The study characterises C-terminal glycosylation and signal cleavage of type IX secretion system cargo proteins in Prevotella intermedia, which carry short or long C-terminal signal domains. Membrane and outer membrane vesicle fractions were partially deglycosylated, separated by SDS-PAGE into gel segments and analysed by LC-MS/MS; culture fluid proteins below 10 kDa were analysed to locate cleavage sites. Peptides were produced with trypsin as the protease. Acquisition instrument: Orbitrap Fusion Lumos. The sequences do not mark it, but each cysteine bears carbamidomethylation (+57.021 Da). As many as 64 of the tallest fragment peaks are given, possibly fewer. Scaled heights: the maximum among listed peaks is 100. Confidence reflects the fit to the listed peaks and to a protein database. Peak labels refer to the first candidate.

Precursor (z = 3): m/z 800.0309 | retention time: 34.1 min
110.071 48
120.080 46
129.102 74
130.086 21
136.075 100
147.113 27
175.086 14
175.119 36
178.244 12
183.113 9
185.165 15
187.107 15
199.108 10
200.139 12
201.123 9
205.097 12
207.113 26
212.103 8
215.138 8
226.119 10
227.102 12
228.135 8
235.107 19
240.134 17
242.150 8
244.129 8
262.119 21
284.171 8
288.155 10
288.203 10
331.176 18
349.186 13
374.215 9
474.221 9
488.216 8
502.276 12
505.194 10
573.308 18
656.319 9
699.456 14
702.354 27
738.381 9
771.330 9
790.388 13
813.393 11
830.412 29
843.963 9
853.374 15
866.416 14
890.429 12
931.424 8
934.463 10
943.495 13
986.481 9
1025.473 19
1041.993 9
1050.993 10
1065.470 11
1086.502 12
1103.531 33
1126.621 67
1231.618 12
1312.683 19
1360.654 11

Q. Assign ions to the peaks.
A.
175.119  y(1) +R
374.215  y(3) +AQ
502.276  y(4) +Q
573.308  y(5) +A
702.354  y(6) +E
830.412  y(7) +Q
943.495  y(8) +L
1103.531  y(9) +C
1231.618  y(10) +K
1360.654  y(11) +E
866.416  y(14)++ +EEL
1025.473  y(17)++ +GNM(+15.99)
235.107  b(2) +YA
813.393  y(7)-NH3
1086.502  y(9)-NH3
931.424  y(15)-NH3++
207.113  a(2)
136.075  imm(Y)

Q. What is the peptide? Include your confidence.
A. YANGNM(+15.99)EELEKCLQEAQAQR
Match confidence: 99%